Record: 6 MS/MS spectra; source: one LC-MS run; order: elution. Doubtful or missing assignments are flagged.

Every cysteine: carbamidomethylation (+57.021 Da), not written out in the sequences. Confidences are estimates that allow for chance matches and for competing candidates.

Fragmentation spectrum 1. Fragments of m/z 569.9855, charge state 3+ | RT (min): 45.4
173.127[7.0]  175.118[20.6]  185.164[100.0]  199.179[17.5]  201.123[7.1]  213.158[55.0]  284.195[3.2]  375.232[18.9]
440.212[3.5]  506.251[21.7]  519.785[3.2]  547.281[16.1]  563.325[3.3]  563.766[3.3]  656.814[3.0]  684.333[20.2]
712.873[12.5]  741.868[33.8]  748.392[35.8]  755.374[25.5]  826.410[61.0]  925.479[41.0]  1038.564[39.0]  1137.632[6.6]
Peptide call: VLAGETVLVAAHGN[Deamidated]SLR (prob. 0.98)
Chemical formula: C74H126N22O24
Precursor error: +1.8 ppm
Fragment ions:
173.127: int(TV-CO)
175.118: y1
185.164: a2
201.123: int(TV)
213.158: b2
284.195: b3
375.232: y3
519.785: y10++
547.281: y5
684.333: y6
712.873: y14++
748.392: y15++
755.374: y7
826.410: y8
925.479: y9
1038.564: y10
1137.632: y11

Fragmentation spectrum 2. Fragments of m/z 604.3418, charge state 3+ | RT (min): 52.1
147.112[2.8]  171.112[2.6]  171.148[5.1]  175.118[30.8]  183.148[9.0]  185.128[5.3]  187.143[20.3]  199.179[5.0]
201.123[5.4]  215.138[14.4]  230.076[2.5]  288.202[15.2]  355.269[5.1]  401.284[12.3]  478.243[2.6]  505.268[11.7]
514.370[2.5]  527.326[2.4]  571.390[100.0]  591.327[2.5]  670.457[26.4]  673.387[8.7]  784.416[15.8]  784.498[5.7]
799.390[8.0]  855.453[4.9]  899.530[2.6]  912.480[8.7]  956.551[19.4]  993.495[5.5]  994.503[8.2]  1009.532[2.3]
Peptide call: KLLDQ[Deamidated]GQAGDNVGLLLR (prob. 0.35) or KLLDQ[Deamidated]GQAGDNVGILLR (prob. 0.35) or KLLDQGQ[Deamidated]AGDNVGLLLR (prob. 0.30)
Fragment ions, assuming the first:
171.112: int(GL)
175.118: y1
230.076: int(DN)
288.202: y2
355.269: b3
401.284: y3
514.370: y4
571.390: y5
670.457: y6
784.416: b7
784.498: y7
855.453: b8
899.530: y8
912.480: b9
956.551: y9

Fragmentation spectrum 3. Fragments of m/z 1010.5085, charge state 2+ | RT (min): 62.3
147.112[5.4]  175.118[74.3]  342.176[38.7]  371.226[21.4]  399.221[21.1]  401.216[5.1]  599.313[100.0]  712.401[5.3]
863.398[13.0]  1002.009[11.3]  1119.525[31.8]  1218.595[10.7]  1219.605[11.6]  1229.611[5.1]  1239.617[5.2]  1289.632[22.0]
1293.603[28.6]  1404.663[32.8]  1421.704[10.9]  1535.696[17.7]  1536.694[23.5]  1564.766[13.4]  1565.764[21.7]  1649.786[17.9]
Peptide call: IKELMDAVDEYIPTPER picked at isotope +1 (prob. 0.99)
Chemical formula: C89H143N21O30S
Fragment ions:
175.118: y1
371.226: b3
401.216: y3
599.313: y5
712.401: y6
1119.525: y9
1218.595: y10
1219.605: y10 M+1
1289.632: y11
1404.663: y12
1535.696: y13
1536.694: y13 M+1

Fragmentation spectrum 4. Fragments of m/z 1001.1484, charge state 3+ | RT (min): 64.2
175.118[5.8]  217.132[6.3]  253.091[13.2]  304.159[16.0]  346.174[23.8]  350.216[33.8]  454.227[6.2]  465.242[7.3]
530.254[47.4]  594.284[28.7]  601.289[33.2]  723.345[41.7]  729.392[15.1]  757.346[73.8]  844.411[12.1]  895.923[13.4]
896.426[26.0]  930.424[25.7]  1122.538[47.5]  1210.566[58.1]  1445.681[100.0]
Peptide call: VLHDEYPELNPFTPFDEIDKAPEER picked at isotope +1 (prob. 0.99)
Chemical formula: C136H198N32O45
Fragment ions:
175.118: y1
253.091: int(HD)
304.159: y2
346.174: int(PFT)
350.216: b3
454.227: int(PELN)
465.242: b4
530.254: y4
594.284: b5
601.289: y5
723.345: y12++
757.346: b6
844.411: y7
895.923: y15++
896.426: y15++ M+1
1122.538: y19++
1210.566: b10
1445.681: y12

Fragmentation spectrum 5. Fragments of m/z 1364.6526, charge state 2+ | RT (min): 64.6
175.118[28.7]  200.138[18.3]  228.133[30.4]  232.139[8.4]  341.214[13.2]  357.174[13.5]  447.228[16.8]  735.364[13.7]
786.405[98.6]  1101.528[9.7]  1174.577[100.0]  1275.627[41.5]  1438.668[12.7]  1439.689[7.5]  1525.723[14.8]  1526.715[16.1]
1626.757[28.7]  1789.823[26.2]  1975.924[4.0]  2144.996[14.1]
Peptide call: NILENPAWYTSYTPYQPEISQGR picked at isotope +1 (prob. 0.90) or NILEN[Deamidated]PAWYTSYTPYQPEISQGR (prob. 0.05)
Chemical formula: C124H179N31O39
Fragment ions, assuming the first:
175.118: y1
200.138: a2
228.133: b2
232.139: y2
341.214: b3
357.174: int(LEN)
447.228: y4
735.364: b7-NH3
786.405: y7
1101.528: b9
1174.577: y10
1275.627: y11
1525.723: y13
1526.715: y13 M+1
1626.757: y14
1789.823: y15
1975.924: y16

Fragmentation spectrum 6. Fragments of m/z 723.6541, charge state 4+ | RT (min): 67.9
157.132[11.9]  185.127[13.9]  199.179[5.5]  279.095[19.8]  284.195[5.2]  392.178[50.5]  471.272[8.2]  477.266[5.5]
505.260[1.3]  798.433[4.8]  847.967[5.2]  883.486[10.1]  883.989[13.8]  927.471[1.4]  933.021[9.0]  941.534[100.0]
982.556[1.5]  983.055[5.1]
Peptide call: ALVASGADLEVVAVNDLTDNKTLAHLLK picked at isotope +1 (prob. 0.90)
Chemical formula: C127H216N34O42
Fragment ions:
157.132: a2
185.127: b2
284.195: b3
798.433: b9
847.967: y15++
883.486: y16++
883.989: y16++ M+1
927.471: b10
933.021: y17++
982.556: y18++
983.055: y18++ M+1

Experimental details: Experimental condition: organism: Homo sapiens; material: dental calculus (archaeological); extract: SP3 protein extraction, trypsin digest. Digestion was done with trypsin. The mass spectrometer was Q Exactive.